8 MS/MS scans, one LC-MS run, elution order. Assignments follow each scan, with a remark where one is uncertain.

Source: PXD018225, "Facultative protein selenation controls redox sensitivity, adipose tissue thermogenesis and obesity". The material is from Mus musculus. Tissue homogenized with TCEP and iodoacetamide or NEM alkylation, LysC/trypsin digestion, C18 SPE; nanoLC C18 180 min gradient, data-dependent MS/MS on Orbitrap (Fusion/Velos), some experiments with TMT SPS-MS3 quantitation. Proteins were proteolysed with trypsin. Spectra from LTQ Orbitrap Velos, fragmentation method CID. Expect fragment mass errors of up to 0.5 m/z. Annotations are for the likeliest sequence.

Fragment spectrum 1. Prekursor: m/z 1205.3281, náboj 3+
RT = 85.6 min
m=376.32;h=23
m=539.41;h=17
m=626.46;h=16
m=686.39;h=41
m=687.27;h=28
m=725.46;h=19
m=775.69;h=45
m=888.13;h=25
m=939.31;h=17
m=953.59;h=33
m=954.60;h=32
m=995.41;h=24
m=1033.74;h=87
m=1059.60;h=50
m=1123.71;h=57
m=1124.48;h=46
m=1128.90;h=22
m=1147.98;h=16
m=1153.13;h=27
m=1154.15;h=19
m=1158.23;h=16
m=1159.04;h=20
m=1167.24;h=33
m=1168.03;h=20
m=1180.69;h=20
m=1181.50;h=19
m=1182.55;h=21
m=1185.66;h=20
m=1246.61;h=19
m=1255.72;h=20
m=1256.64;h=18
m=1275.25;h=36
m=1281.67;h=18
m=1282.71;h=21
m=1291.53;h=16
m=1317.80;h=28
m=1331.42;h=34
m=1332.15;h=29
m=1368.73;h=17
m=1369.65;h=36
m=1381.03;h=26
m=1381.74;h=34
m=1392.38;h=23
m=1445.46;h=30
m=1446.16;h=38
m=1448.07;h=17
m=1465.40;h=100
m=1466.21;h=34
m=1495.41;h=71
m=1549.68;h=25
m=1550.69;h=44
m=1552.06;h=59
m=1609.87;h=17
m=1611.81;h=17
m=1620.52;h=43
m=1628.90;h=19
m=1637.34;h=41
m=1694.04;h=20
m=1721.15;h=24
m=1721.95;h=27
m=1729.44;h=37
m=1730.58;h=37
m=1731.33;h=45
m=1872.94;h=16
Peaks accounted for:
376.32 → y1
626.46 → y3
725.46 → y4
953.59 → y6
1123.71 → y8
1180.69 → y9
1281.67 → y10
1368.73 → y11
1255.72 → y19^2
686.39 → b3
1549.68 → b9
775.69 → b9^2
888.13 → b11^2
995.41 → b13^2
1167.24 → b16^2
1331.42 → b20^2
1381.03 → b21^2
1445.46 → b22^2
1628.90 → b10-H2O
1158.23 → b16-H2O^2
Best hit: [TMT6plex]-IC[Nethylmaleimide]DFSNASK[TMT6plex]PQTIQESTGGIVEVLHK[TMT6plex] [near certain]
PTMs: a TMT 6/10/11-plex tag on the N-terminus, N-ethylmaleimide on C2, a TMT 6/10/11-plex tag on K9 and a TMT 6/10/11-plex tag on K26
Theoretical neutral mass: 3612.9430 Da
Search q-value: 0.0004
Protein: Peroxisomal multifunctional enzyme type 2 (Hsd17b4, P51660)
Protein's organism: Mus musculus

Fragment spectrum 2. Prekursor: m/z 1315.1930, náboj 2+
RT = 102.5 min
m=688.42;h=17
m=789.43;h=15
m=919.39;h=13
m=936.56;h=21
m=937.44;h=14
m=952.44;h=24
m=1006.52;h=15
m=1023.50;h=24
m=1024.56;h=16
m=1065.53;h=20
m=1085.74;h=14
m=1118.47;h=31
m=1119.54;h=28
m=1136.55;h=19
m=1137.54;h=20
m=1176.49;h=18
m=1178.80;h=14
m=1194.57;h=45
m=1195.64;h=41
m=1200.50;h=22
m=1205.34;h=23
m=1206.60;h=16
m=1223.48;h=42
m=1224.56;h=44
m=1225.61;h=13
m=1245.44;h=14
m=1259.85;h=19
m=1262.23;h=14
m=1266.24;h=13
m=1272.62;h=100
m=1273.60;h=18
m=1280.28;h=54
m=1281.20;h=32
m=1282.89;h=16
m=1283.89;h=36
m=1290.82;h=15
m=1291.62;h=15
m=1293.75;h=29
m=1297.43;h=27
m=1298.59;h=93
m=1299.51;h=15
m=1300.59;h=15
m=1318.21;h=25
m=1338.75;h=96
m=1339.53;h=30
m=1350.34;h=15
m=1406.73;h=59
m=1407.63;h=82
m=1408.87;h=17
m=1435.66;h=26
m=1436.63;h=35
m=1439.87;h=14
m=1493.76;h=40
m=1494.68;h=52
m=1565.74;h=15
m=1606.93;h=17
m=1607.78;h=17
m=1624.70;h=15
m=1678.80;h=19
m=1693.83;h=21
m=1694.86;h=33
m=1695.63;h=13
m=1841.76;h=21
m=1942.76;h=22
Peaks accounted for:
952.44 → y7
1065.53 → y8
1194.57 → y9
1406.73 → y11
1493.76 → y12
1606.93 → y13
1693.83 → y14
688.42 → b4
789.43 → b5
936.56 → b6
1023.50 → b7
1136.55 → b8
1223.48 → b9
1435.66 → b11
1291.62 → y10-H2O
1118.47 → b8-H2O
1206.60 → b9-NH3
937.44 → b6+i
1024.56 → b7+i
1195.64 → y9+i
1607.78 → y13+i
Best hit: [TMT6plex]-ESELTFSLSPDELGTSSIMK[TMT6plex] [very likely]
PTMs: a TMT 6/10/11-plex tag on the N-terminus and a TMT 6/10/11-plex tag on K20
Theoretical neutral mass: 2628.3610 Da
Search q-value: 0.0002
Protein: Vacuolar protein sorting 13D (Vps13d, B1ART2)
Protein's organism: Mus musculus

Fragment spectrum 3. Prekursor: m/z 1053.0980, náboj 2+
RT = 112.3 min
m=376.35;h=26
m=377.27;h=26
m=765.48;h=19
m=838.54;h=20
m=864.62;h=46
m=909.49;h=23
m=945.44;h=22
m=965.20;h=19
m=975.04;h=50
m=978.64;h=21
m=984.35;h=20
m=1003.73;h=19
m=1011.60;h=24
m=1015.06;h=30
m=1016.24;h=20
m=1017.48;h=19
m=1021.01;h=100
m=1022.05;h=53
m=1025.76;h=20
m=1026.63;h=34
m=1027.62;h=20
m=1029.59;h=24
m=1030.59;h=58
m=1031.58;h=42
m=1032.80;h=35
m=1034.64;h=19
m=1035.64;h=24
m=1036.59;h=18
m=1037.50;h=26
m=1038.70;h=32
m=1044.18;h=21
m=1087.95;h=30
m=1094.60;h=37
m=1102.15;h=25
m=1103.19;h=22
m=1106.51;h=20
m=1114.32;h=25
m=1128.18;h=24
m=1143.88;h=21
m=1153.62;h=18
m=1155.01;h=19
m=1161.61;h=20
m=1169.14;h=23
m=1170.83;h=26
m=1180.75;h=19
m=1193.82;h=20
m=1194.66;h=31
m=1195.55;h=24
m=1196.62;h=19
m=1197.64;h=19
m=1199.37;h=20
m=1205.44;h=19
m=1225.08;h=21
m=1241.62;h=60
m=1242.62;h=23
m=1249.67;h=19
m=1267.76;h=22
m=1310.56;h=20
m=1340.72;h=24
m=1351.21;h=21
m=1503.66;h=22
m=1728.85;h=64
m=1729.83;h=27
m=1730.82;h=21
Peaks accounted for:
376.35 → y1
838.54 → y5
909.49 → y6
1037.50 → y7
1094.60 → y8
1241.62 → y9
1340.72 → y10
1503.66 → y11
1728.85 → y13
377.27 → b1
765.48 → b4
864.62 → b5
1011.60 → b6
1267.76 → b9
1249.67 → b9-H2O
1044.18 → precursor-H2O^2
1242.62 → y9+i
Best hit: [TMT6plex]-FPQYVFGQAFTTLK[TMT6plex] [near certain]
PTMs: a TMT 6/10/11-plex tag on the N-terminus and a TMT 6/10/11-plex tag on K14
Theoretical neutral mass: 2104.1763 Da
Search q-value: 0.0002
Protein: D-aspartate oxidase (Ddo, Q922Z0)
Protein's organism: Mus musculus

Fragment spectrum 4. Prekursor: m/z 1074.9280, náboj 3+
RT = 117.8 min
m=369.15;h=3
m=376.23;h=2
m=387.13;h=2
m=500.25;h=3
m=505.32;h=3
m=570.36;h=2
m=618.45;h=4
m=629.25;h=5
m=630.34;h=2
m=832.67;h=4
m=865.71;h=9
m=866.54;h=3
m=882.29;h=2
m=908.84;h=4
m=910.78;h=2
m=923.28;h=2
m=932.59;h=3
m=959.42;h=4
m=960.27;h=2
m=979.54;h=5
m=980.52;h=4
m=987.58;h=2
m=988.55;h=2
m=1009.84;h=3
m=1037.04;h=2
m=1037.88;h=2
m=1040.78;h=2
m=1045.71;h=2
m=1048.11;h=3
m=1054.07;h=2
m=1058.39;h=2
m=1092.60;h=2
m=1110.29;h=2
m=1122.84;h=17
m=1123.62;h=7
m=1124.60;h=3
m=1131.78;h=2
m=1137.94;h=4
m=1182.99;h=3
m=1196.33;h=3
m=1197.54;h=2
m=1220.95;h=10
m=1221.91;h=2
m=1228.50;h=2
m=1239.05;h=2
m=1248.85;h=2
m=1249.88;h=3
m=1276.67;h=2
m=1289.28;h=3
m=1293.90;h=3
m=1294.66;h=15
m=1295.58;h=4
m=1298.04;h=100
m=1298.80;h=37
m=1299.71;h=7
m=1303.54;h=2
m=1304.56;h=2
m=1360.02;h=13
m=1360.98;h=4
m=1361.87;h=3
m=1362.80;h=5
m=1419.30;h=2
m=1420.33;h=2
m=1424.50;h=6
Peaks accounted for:
376.23 → y1
505.32 → y2
618.45 → y3
832.67 → y5
1131.78 → y8
1009.84 → y18^2
1122.84 → y20^2
1220.95 → y22^2
1298.04 → y24^2
865.71 → y24^3
387.13 → b4
500.25 → b5
629.25 → b6
979.54 → b10
1196.33 → b25^2
1360.02 → b28^2
1424.50 → b29^2
369.15 → b4-H2O
1294.66 → b27-H2O^2 or b27-NH3^2
630.34 → b6+i
980.52 → b10+i
Best hit: [Acetyl]-GESALEPGPVPETPAGGPVHAVTVVTLLEK[TMT6plex] [very likely]
PTMs: acetylation on the N-terminus and a TMT 6/10/11-plex tag on K30
Theoretical neutral mass: 3221.7386 Da
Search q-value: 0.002
Protein: Caveolae-associated protein 3 (Cavin3, Q91VJ2)
Protein's organism: Mus musculus

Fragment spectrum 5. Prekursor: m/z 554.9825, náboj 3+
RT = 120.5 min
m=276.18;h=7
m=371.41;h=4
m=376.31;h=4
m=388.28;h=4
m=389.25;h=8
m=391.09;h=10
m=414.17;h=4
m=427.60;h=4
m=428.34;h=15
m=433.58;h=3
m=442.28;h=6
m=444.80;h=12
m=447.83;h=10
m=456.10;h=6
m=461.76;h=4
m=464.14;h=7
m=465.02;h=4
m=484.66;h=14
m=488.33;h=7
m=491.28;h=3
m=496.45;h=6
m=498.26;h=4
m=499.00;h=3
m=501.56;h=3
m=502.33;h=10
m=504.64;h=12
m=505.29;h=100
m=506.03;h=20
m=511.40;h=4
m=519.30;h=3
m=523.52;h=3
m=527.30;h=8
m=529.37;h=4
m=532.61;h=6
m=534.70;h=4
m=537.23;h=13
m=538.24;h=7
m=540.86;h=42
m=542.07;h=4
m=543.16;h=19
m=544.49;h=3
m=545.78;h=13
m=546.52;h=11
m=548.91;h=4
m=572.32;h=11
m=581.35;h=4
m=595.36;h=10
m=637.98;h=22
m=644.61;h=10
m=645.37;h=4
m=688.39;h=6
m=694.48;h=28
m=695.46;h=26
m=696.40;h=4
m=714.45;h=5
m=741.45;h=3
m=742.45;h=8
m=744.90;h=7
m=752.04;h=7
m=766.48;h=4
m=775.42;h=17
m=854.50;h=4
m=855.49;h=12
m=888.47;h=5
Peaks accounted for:
276.18 → y2
389.25 → y3
502.33 → y4
688.39 → y5
637.98 → b9^2
694.48 → b10^2
428.34 → b2-H2O
572.32 → b8-H2O^2
444.80 → y7^2 or b6^2
543.16 → b3-H2O or y9-H2O^2
775.42 → b5 or y6
Best hit: [TMT6plex]-ESDTLLSWILTR [near certain]
PTMs: a TMT 6/10/11-plex tag on the N-terminus
Theoretical neutral mass: 1661.9191 Da
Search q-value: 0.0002
Protein: C2 domain-containing protein 2 (C2cd2, E9Q3C1)
Protein's organism: Mus musculus

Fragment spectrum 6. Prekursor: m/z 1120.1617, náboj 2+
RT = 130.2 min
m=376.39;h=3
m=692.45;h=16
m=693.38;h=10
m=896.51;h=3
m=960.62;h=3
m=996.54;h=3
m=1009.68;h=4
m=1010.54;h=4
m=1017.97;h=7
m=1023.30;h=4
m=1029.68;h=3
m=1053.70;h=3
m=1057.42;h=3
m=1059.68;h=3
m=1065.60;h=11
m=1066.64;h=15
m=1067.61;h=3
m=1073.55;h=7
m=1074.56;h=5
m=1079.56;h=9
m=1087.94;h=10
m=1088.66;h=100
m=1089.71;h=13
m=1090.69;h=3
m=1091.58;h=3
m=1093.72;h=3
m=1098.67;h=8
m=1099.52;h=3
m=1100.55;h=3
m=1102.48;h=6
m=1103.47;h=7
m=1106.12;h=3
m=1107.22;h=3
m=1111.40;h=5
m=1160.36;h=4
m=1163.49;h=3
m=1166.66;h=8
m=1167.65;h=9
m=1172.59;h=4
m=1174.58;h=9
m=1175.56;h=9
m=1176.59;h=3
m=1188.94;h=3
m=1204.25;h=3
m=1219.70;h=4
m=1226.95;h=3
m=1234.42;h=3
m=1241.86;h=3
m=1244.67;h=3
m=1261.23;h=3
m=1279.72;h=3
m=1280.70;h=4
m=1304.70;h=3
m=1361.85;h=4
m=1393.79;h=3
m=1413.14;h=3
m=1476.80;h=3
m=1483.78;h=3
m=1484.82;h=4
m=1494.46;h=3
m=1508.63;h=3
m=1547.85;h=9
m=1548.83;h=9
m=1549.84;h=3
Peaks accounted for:
692.45 → y6
1065.60 → y9
1166.66 → y10
1279.72 → y11
960.62 → b7
1073.55 → b8
1174.58 → b9
1547.85 → b12
1074.56 → b8+i
1548.83 → b12+i
Best hit: [TMT6plex]-ALSQAM[Oxidation]LLTPYLPPPLLR [toss-up]

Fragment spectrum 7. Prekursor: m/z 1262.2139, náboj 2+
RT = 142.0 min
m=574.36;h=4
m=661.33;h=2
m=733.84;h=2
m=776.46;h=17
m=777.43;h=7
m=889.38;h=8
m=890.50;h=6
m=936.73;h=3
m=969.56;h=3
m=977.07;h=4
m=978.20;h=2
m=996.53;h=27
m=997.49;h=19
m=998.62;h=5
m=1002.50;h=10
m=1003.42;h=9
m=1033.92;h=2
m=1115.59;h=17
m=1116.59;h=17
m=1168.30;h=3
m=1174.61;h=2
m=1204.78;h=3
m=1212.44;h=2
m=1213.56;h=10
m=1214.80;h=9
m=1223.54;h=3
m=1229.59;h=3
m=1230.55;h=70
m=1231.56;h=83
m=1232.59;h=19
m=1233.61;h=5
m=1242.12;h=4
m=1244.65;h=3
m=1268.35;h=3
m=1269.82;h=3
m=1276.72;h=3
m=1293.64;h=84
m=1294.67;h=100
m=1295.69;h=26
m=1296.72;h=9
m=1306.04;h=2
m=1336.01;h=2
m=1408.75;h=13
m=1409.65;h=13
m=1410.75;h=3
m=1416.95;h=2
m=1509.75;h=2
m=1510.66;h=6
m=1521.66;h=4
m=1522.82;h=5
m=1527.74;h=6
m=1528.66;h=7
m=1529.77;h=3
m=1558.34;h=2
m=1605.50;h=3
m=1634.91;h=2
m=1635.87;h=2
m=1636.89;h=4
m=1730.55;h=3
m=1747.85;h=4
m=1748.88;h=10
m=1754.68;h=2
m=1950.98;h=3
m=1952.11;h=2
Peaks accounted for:
996.53 → y9
1293.64 → y12
1408.75 → y13
1634.91 → y15
1747.85 → y16
574.36 → b3
661.33 → b4
776.46 → b5
889.38 → b6
1002.50 → b7
1115.59 → b8
1230.55 → b9
1527.74 → b12
1276.72 → y12-NH3
1213.56 → b9-NH3
1509.75 → b12-H2O
777.43 → b5+i
997.49 → y9+i
1409.65 → y13+i
1528.66 → b12+i
1635.87 → y15+i
Best hit: [TMT6plex]-NMVSDLLIDPSLPPQVISSLR [very likely]
PTMs: a TMT 6/10/11-plex tag on the N-terminus
Theoretical neutral mass: 2522.3981 Da
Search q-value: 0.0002
Protein: cGMP-inhibited 3',5'-cyclic phosphodiesterase 3B (Pde3b, Q61409)
Protein's organism: Mus musculus

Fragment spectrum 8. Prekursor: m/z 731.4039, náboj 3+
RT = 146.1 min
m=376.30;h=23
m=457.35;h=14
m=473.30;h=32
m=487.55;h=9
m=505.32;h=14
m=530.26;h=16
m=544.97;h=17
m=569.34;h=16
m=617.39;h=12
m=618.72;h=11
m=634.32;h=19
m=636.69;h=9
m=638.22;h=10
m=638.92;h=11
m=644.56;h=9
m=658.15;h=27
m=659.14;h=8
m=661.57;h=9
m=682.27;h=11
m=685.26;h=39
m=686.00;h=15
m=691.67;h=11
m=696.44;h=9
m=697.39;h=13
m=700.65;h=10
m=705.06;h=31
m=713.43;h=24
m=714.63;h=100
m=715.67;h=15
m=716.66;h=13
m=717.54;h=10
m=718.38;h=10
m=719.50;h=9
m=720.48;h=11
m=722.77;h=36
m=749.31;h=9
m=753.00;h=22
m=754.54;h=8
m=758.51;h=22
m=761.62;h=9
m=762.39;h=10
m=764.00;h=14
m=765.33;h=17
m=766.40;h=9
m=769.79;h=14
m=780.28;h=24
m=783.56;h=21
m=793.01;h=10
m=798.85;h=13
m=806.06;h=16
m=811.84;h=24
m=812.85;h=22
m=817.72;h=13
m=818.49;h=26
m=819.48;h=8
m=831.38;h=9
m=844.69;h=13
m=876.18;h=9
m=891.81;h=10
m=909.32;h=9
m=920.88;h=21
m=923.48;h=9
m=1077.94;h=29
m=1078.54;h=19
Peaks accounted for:
376.30 → y1
505.32 → y2
634.32 → y3
765.33 → y4
811.84 → y10^2
457.35 → b2
658.15 → b8^2
714.63 → b9^2
844.69 → b11^2
766.40 → y4+i
Best hit: [TMT6plex]-QVLLC[Nethylmaleimide]FQQLMEEK[TMT6plex] [very likely]
PTMs: a TMT 6/10/11-plex tag on the N-terminus, N-ethylmaleimide on C5 and a TMT 6/10/11-plex tag on K13
Theoretical neutral mass: 2191.1787 Da
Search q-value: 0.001
Protein: Thymidylate kinase (Dtymk, P97930)
Protein's organism: Mus musculus